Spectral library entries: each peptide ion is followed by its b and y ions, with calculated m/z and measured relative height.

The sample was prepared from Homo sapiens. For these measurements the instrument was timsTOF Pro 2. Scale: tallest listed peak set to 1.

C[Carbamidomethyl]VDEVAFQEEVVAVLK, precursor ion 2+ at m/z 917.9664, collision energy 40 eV
359.265(1.000) y3
375.133(0.732) b3
430.302(0.683) y4
504.176(0.591) b4
529.371(0.380) y5
603.244(0.873) b5
674.281(0.697) b6
821.350(0.718) b7
886.524(0.669) y8
949.408(0.345) b8
1232.688(0.141) y11

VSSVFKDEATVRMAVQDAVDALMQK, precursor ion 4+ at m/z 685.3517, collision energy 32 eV
275.171(0.329) y2
295.670(0.595) y5++
373.208(0.213) b4
402.718(0.378) y7++
406.212(0.726) y3
446.724(0.524) b8++
519.296(0.646) y4
520.277(0.454) b5
532.767(0.253) b10++
559.779(0.348) y10++
590.333(0.302) y5
660.351(0.302) b12++
705.360(0.915) y6
725.872(0.116) b13++
761.390(0.354) b14++
763.398(0.216) b7
788.403(0.311) y14++
804.428(0.863) y7
810.924(1.000) b15++
837.937(0.348) y15++
874.954(0.342) b16++
875.466(0.552) y8
888.461(0.308) y16++
892.441(0.226) b8
923.979(0.342) y17++
932.467(0.759) b17++
963.478(0.152) b9
967.986(0.958) b18++
990.492(0.216) y9
1017.520(0.247) b19++
1064.526(0.128) b10
1075.033(0.223) b20++
1110.552(0.387) b21++
1118.551(0.204) y10
1167.094(0.253) b22++
1217.620(0.219) y11

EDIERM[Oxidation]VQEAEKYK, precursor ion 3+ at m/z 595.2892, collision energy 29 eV
245.077(0.357) b2
310.176(0.254) y2
319.679(0.550) y5++
358.161(0.278) b3
384.200(0.399) y6++
395.674(0.351) b6++
438.271(0.595) y3
445.208(0.285) b7++
497.764(0.254) y8++
567.314(0.151) y4
638.351(0.440) y5
643.305(0.223) b5
649.332(0.429) y10++
713.853(0.364) y11++
737.846(0.296) b12++
767.393(1.000) y6
770.395(0.966) y12++
790.340(0.175) b6
819.377(0.251) b13++
827.909(0.203) y13++
889.408(0.567) b7
895.452(0.399) y7
994.520(0.220) y8
1017.467(0.103) b8
1146.510(0.076) b9
1217.547(0.079) b10
1346.589(0.320) b11

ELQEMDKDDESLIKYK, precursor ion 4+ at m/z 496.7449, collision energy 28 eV
310.176(0.586) y2
376.239(0.760) y6++
438.271(1.000) y3
440.761(0.754) y7++
551.355(0.581) y4
555.787(0.709) y9++
619.835(0.547) y10++
664.439(0.654) y5
677.348(0.676) y11++
717.309(0.464) b12++
742.869(0.508) y12++
751.471(0.413) y6
807.390(0.726) y13++
880.514(0.704) y7
995.541(0.302) y8
1110.568(0.475) y9

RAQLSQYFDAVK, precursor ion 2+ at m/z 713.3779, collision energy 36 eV
246.181(0.609) y2
317.218(0.328) y3
432.245(0.339) y4
469.288(0.494) b4
556.320(0.471) b5
579.314(0.747) y5
684.379(0.523) b6
847.442(1.000) b7
957.468(0.310) y8
994.510(0.368) b8
1109.537(0.396) b9
1180.575(0.770) b10
1279.643(0.419) b11

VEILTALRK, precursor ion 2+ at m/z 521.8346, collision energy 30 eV
229.118(0.298) b2
342.202(0.186) b3
416.298(0.080) y3
455.286(0.049) b4
487.335(0.205) y4
556.334(0.096) b5
588.383(1.000) y5
701.467(0.516) y6
814.551(0.329) y7
896.556(0.092) b8
943.594(0.079) y8

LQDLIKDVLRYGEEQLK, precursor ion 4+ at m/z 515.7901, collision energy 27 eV
356.224(0.401) b6++
357.177(0.558) b3
388.255(0.272) y3
470.261(0.447) b4
511.767(0.124) y8++
568.309(0.378) y9++
617.843(1.000) y10++
675.357(0.585) y11++
711.440(0.180) b6
739.404(0.493) y12++
795.946(0.433) y13++
852.488(0.516) y14++
866.425(0.244) y7
900.978(0.599) b15++
910.002(0.438) y15++
1349.706(0.286) y11

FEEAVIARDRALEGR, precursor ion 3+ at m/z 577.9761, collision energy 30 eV
277.118(0.638) b2
351.206(1.000) y6++
361.183(0.485) y3
406.161(0.393) b3
477.198(0.534) b4
522.289(0.797) y9++
545.304(0.331) y5
578.831(0.135) y10++
628.365(0.613) y11++
629.831(0.933) b11++
663.884(0.313) y12++
728.405(0.792) y13++
750.894(0.822) b13++
792.926(0.583) y14++
916.489(0.227) b8
972.533(0.294) y8
1031.516(0.061) b9

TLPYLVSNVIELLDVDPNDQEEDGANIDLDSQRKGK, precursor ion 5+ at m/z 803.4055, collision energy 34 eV
475.255(1.000) b4
588.339(0.568) b5
672.865(0.187) y12++
701.376(0.906) y13++
758.889(0.856) y14++
823.411(0.957) y15++
887.932(0.777) y16++
931.532(0.554) y8
987.551(0.360) b9
1009.475(0.669) y18++
1115.023(0.403) y20++
1222.070(0.432) y22++
1229.678(0.446) b11
1279.584(0.453) y23++
1342.762(0.503) b12

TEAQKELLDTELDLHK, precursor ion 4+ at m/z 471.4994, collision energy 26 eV
284.172(0.706) y2
397.256(0.066) y3
428.232(0.824) y7++
485.746(0.721) y8++
512.283(0.206) y4
514.767(1.000) b9++
542.288(0.978) y9++
565.290(0.250) b10++
625.367(0.522) y5
687.331(0.404) b6
727.398(0.404) y12++
754.409(0.493) y6
800.409(0.684) b14++
800.415(0.427) b7
855.457(0.875) y7
1028.526(0.419) b9
1083.568(0.529) y9
1196.652(0.441) y10

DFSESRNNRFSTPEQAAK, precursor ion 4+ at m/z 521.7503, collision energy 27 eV
263.103(0.488) b2
289.187(0.353) y3
322.174(0.682) y6++
417.246(0.443) y4
546.288(0.627) y5
566.209(0.050) b5
567.799(0.154) y10++
643.341(1.000) y6
670.803(0.438) b11++
681.842(0.458) y12++
721.326(0.502) b12++
744.389(0.219) y7
831.421(0.308) y8
834.374(0.488) b14++
898.403(0.388) b15++